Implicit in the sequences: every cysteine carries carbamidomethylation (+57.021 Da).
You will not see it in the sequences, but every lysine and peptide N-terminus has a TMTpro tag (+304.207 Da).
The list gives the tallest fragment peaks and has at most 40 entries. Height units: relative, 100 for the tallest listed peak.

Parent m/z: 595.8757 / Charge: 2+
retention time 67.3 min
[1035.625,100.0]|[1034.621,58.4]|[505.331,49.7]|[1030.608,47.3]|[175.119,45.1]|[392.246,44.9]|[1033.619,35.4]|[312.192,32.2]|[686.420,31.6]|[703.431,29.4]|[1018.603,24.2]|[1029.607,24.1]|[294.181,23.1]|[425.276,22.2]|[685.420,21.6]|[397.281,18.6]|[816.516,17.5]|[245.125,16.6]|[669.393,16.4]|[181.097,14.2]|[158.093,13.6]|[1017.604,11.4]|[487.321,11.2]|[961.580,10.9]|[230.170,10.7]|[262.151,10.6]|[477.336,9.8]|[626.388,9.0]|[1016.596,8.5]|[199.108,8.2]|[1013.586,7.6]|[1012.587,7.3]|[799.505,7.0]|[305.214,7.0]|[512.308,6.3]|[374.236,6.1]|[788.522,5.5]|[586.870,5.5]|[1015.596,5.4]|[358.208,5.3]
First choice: SIPTLISR
Assignment confidence: high
Formula: C47[13C]7H96N12[15N]2O15
Monoisotopic mass: 1189.7355 Da
Backbone bonds with an ion: 6 of 7
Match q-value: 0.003
Source protein: Regulator of chromosome condensation (Rcc1, Q8VE37)
Location: 336-343
Species: Mus musculus
Order taken from the database: P3-T4
Peak labels: {"b2": 505.331, "y1": 175.119, "b1": 392.246, "int. IPT": 312.192, "y6": 686.420, "b4": 703.431, "int. IPT-18": 294.181, "int. IPTL": 425.276, "b4-18": 685.420, "b5": 816.516, "y2-17": 245.125, "y6-17": 669.393, "y1-17": 158.093, "b2-18": 487.321, "y2": 262.151, "a2": 477.336, "y7": 799.505, "intact tag": 305.214, "int. PTLIS": 512.308, "a5": 788.522, "prec-18^2": 586.870, "y3-17": 358.208}

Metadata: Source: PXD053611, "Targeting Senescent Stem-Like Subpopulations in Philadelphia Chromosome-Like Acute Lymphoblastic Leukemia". Sample: Mus musculus. Conditions of this sample: run type: fraction series; material: leukemia cells from xenograft; health: CRLF2-rearranged Ph-like B-cell acute lymphoblastic leukemia; treatment: ruxolitinib in vivo; extract: TiO2 phosphopeptide enrichment; mixed channels: ruxolitinib 0, 3, 7, 28, 56 days in two xenograft models; fraction: 7. Digestion enzyme: trypsin. The fragmentation method was HCD, and the measurements were made on Q Exactive HF.